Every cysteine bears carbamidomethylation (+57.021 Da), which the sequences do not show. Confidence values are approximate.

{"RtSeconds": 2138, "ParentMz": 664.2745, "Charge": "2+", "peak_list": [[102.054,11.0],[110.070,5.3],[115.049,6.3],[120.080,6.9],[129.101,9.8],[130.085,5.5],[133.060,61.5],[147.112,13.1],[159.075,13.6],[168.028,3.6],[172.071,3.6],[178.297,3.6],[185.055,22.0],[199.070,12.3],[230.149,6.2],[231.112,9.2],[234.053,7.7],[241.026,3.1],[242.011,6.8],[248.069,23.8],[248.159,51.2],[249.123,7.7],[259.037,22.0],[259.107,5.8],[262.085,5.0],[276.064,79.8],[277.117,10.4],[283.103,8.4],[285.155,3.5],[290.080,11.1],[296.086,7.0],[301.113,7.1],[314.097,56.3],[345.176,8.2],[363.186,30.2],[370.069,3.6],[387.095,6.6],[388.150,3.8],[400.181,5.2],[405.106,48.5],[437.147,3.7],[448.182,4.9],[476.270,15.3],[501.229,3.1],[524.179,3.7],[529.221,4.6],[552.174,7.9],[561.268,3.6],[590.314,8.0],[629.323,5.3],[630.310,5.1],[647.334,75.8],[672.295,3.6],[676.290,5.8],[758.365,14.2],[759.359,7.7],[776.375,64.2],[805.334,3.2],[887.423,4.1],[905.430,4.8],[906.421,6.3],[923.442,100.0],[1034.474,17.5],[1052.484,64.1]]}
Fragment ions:
| m/z | ion |
|---|---|
| 102.054 | imm. E |
| 120.080 | imm. F |
| 129.101 | y1-H2O |
| 130.085 | y1-NH3 |
| 147.112 | y1 |
| 172.071 | internal GN |
| 230.149 | y2-H2O |
| 248.069 | a2 |
| 248.159 | y2 |
| 249.123 | internal EF-CO |
| 259.107 | internal EF-H2O |
| 262.085 | internal CE-CO |
| 276.064 | b2 |
| 277.117 | internal EF |
| 283.103 | internal EGN-H2O |
| 285.155 | internal GNL |
| 290.080 | internal CE |
| 301.113 | internal EGN |
| 345.176 | y3-H2O |
| 363.186 | y3 |
| 387.095 | b3-H2O |
| 400.181 | internal GNLD |
| 405.106 | b3 |
| 437.147 | internal CEF |
| 448.182 | internal FEGN |
| 476.270 | y4 |
| 524.179 | a4 |
| 552.174 | b4 |
| 590.314 | y5 |
| 629.323 | y6-H2O |
| 630.310 | y6-NH3 |
| 647.334 | y6 |
| 758.365 | y7-H2O |
| 776.375 | y7 |
| 905.430 | y8-H2O |
| 906.421 | y8-NH3 |
| 923.442 | y8 |
| 1034.474 | y9-H2O |
| 1052.484 | y9 |
Potential peptides:
  DCEFEGNLDTK, probability 0.99
PTMs: only the fixed ones
Chemical formula: C54H82N14O23S
Theoretical neutral mass: 1326.5398 Da
Precursor error: -4.0 ppm
Bond coverage: 9 of 10
Source protein: Hydrogenase maturation factor HypA (hypA, Q6M0H0)
Location: 80-90
Species: Methanococcus maripaludis
Measured neutral mass: 1326.534 Da
Cleavage: one end was not made by the enzyme
Residues the ladder does not order: D1-C2

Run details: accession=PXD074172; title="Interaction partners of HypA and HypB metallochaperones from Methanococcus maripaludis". Derived from Methanococcus maripaludis. The sample: material: Strep-Tactin affinity-purified protein complexes. Digestion protease: trypsin. The data come from Orbitrap Fusion Lumos.